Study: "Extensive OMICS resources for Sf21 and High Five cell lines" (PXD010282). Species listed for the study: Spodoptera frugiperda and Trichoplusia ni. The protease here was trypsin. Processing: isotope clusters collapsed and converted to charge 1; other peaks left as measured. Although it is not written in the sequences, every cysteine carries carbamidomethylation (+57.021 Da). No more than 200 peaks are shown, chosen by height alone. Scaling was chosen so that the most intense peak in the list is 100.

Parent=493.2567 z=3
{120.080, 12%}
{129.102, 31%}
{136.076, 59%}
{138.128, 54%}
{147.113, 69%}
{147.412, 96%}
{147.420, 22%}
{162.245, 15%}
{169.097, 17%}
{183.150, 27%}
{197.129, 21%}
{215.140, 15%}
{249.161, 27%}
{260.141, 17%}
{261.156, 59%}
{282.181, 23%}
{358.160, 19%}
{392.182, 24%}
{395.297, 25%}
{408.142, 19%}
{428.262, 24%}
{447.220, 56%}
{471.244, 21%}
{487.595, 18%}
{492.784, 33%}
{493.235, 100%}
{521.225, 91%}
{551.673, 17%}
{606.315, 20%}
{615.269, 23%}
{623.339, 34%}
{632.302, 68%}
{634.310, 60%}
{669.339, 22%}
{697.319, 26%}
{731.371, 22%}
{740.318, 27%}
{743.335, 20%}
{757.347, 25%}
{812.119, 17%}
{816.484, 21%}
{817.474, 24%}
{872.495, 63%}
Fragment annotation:
147.113: y1 +K
261.156: y2 +N
447.220: y4 +AD
632.302: y6 +NA
731.371: y7 +V
392.182: b3 +IYD
521.225: b4 +E
634.310: b5 +I
129.102: y1-H2O
615.269: y6-NH3
249.161: a2
606.315: a5
358.160: DEI internal
408.142: YDE internal
471.244: DEIL internal
136.076: immonium Y
Best candidate: IYDEILVNAADNK
How sure: very high, 99%
Chemical formula: C65H104N16O23; Precursor error: +1.5 ppm; Matched intensity: 45%; Cleavages seen: 8 of 12; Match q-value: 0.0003; Neutral mass: 1476.748 Da